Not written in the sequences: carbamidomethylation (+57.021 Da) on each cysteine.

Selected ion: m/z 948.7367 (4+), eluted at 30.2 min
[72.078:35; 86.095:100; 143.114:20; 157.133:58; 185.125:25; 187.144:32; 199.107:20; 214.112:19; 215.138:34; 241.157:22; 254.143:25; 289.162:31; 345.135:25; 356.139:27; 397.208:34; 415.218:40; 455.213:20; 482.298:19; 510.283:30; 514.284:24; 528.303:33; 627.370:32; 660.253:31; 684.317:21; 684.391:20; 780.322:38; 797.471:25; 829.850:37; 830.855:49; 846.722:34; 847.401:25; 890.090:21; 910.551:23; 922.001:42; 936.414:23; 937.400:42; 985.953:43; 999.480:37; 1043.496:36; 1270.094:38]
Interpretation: AIETLVGLLTDQPEEVLVNVVGALGECCQEHENR
Confidence: good, 90%
Modifications: only the fixed ones | Mass error: +17.7 ppm | Matched intensity: 60% | Bonds covered: 14 of 33 | Residues the ladder does not order: A1-I2, E3-T4, T10-Q12, P13-L17, N19-V20, G22-Q29, E30-E32, N33-R34
Interpreted peaks: Imm-V 72.08, Imm-L/I 86.10, a2 157.13, b2 185.13, internal TL-28 187.14, internal TL 215.14, y2 289.16, b4-18 397.21, b4 415.22, internal PEEV 455.21, b5-18 510.28, b5 528.30, b6 627.37, y5 684.32, b7 684.39, y13(2+) 780.32, b8 797.47, y14(2+) 829.85, y22(3+) 846.72, b9 910.55, y16(2+) 936.41, y17(2+) 985.95

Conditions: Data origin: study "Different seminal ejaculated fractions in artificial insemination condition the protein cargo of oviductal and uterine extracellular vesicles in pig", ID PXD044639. Sample source (organism): Sus scrofa domesticus. Experimental condition: strain: Large White x Landrace crossbred sows; time: day 6 after onset of estrus or insemination; method: Agilent 6550 Q-TOF, reversed-phase C18, positive ESI, auto MS/MS. Enzymatic digestion was performed using trypsin. Note that fragmentation was by CID.